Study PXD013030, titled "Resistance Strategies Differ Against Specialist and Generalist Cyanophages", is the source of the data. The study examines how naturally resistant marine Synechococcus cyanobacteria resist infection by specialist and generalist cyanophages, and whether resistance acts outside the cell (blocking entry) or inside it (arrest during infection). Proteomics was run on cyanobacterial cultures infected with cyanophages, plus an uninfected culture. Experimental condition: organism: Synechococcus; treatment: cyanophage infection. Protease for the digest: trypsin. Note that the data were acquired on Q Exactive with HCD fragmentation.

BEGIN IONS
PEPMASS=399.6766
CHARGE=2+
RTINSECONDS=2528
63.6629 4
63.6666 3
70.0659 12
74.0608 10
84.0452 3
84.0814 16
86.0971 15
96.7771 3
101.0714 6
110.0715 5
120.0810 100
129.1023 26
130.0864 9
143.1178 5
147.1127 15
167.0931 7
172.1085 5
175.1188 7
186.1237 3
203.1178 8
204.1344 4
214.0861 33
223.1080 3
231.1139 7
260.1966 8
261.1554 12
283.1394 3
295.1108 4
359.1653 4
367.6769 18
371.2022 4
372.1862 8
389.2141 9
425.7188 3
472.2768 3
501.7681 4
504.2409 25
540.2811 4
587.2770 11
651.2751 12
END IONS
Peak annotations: y1 at 147.1127; y2 at 204.1344; y3 at 261.1554; y4 at 389.2141; y5 at 504.2409; y6 at 651.2751; b2 at 295.1108; y1-18 at 129.1023; y1-17 at 130.0864; y2-18 at 186.1237; y4-18 at 371.2022; y4-17 at 372.1862; y6-64 at 587.2770; b2-64 at 231.1139; p-64(2+) at 367.6769; imm. Q-17 at 84.0452; imm. K-17 at 84.0814; imm. Q at 101.0714; imm. F at 120.0810
Likeliest peptide: FM(+15.99)DQGGK (near certain, 99%)
Chemical formula: C33H51N9O12S
Theoretical neutral mass: 797.3378 Da
Matched intensity: 66%
Cleavages seen: 6 of 6
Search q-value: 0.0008
Order not shown by the fragments: none